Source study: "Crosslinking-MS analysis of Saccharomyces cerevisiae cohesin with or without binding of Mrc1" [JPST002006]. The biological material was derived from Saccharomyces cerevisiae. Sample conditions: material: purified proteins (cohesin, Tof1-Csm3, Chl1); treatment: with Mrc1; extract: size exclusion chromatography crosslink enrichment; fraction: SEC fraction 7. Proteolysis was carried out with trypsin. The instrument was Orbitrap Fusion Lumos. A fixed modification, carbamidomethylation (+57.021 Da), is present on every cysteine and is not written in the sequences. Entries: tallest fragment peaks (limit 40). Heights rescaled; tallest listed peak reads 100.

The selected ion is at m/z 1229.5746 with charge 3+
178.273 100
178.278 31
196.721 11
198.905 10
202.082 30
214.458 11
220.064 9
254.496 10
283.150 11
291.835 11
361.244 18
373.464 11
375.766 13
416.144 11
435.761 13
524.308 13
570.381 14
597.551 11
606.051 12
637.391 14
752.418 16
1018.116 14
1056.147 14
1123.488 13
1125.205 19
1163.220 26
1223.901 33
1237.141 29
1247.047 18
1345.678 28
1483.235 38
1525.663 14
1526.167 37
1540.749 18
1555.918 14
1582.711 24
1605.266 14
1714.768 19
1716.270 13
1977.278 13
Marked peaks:
1526.167	b26++ isotope
1223.901	precursor-NH3+++
202.082	b2
1247.047	b21++
361.244	y3
752.418	y6
637.391	y5
1525.663	b26++
524.308	y4
416.144	int(GNDE)
First choice: SNNYEDFETDKELSRIQHGNDEAIEDLYTLK - 0.60